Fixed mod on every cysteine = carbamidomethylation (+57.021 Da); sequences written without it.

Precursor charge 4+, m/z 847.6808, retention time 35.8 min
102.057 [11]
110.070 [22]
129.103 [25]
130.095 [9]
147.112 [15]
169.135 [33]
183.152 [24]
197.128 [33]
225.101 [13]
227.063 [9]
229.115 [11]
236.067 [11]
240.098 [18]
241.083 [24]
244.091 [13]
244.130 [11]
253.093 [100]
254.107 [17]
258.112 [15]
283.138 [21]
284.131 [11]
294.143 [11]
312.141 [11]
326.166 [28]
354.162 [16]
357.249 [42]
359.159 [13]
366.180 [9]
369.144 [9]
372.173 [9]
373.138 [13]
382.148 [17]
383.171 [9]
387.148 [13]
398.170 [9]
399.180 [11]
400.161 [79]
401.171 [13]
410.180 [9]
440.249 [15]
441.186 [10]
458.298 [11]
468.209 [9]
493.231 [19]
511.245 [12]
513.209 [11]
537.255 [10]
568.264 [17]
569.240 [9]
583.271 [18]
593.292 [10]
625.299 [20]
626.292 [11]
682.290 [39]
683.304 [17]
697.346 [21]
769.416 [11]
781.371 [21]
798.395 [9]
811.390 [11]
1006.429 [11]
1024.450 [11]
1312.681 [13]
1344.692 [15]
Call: DHFPANVQDPVEEQIPVKDQEASKDLTPLK 90%
Modifications: none | Chemical formula: C149H235N39O51 | Cleavages seen: 9 of 29 | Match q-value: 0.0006 | Organism: Oryctolagus cuniculus | Measured neutral mass: 3386.694 Da
Explained peaks: b2 at 253.093; b3 at 400.161; y3 at 357.249; b6 at 682.290; y1-H2O at 129.103; H immonium at 110.070; b7 at 781.371; internal PAN at 283.138; internal PVKDQE at 697.346; internal PVEEQ at 583.271; b3-H2O at 382.148; y1 at 147.112; internal PVKD at 440.249; y12 at 1344.692; a2 at 225.101; internal DQE at 373.138; internal EEQ at 387.148; y4 at 458.298; b9 at 1024.450; b9-H2O at 1006.429

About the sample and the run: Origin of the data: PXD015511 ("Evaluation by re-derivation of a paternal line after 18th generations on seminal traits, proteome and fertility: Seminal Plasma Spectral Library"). The origin of the sample is Oryctolagus cuniculus. Recorded for this sample: strain: paternal line R; material: seminal plasma; extract: 1D SDS-PAGE gel slices, in-gel trypsin digest. For digestion, trypsin was used. Recorded on TripleTOF 5600.